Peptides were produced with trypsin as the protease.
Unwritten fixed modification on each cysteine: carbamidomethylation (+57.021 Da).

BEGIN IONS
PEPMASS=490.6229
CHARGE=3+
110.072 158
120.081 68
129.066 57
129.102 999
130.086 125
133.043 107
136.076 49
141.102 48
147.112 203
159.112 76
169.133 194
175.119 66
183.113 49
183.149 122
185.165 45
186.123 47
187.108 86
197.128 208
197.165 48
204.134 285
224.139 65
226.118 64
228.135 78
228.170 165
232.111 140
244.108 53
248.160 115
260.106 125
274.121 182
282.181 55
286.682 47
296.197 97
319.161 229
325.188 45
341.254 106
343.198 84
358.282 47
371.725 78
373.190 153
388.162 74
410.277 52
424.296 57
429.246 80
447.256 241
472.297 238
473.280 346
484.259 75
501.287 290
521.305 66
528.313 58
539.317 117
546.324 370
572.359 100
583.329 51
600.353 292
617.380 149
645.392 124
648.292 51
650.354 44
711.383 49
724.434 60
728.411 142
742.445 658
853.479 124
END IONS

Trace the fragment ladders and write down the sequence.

A neutral mass of 1468.847 Da follows from the precursor at m/z 490.6229 with charge 3+.

y series | from C-terminus | start H2O + H+ (19.018):
y1 147.112: +128.094 = K
y2 204.134: +57.022 = G
y3 319.161: +115.027 = D
y4 447.256: +128.095 = K
y5 546.324: +99.068 = V
y6 645.392: +99.068 = V
y7 742.445: +97.053 = P
Beyond the last y ion, up to the whole peptide (MH+): 727.41 = a stretch that the mass alone does not identify

The b ladder begins at 1.007 (a proton) and is read from the N-terminus:
b2 228.170: +227.163 = a gap (could be K + V, in either order)
b3 341.254: +113.084 = L/I
b4 501.287: +160.033 = C(+57.02)
b5 600.353: +99.066 = V
b6 728.411: +128.058 = Q

What the steps support is {227.163}LCVQPVVKDGK; they leave the rest open. L is written for L/I.

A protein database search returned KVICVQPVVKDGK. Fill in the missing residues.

KV weighs 227.163, for the gap of 227.163.
Its calculated mass is 1468.844 Da, and the precursor gives 1468.847.

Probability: 0.99
Matched peaks: y1-18 (129.102), y1-17 (130.086), immonium C(cam) (133.043), y1 (147.112), internal PV-28 (169.133), y2-18 (186.123), y2-17 (187.108), internal PV (197.128), y2 (204.134), internal QP (226.118), internal VQ (228.135), b2 (228.170), internal CV-28 (232.111), internal CV (260.106), internal IC (274.121), internal PVV (296.197), y3 (319.161), internal VQP (325.188), b3 (341.254), internal VKD (343.198), y7(2+) (371.725), internal VIC (373.190), internal CVQ (388.162), y4-18 (429.246), y4 (447.256), b4-17 (484.259), b4 (501.287), y5-18 (528.313), internal PVVKD (539.317), y5 (546.324), a5 (572.359), b5-17 (583.329), b5 (600.353), y6 (645.392), b6-17 (711.383), y7-18 (724.434), b6 (728.411), y7 (742.445), y8-17 (853.479)